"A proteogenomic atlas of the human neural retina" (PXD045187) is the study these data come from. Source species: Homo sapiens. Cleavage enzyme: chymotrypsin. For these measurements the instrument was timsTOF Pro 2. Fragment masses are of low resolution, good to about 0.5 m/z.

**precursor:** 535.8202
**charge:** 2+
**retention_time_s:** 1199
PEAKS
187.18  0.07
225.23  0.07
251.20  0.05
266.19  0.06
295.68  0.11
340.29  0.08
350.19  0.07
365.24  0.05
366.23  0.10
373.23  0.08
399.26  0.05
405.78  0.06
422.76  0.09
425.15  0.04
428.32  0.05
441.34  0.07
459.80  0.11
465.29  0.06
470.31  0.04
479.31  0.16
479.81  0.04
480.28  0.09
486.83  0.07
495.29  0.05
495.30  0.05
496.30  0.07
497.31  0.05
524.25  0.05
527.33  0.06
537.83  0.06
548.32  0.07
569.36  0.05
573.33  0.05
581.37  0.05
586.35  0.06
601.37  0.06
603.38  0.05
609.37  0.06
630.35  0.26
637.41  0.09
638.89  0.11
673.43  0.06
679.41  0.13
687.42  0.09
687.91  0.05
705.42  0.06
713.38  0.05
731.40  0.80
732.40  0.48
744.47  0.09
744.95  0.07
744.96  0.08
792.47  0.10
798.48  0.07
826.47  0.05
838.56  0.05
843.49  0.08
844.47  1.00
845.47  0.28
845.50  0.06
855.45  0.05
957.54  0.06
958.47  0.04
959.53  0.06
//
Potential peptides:
1) ILITGAHKAF (confidence 99%)
Elemental formula: C51H83N13O12
Calculated monoisotopic mass: 1069.6284 Da
Precursor mass error: -2.4 ppm
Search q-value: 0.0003
Measured neutral mass: 1069.626 Da
Termini: one end was not made by the enzyme
Order not fixed by the main ion series: K8-F10
Fragment assignments: 365.24 [y3], 573.33 [y5], 630.35 [y6], 731.40 [y7], 366.23 [y7²⁺], 844.47 [y8], 422.76 [y8²⁺], 957.54 [y9], 479.31 [y9²⁺], 340.29 [b3], 441.34 [b4], 569.36 [b6], 713.38 [y7-H2O], 826.47 [y8-H2O], 732.40 [y7+i], 845.47 [y8+i], 958.47 [y9+i]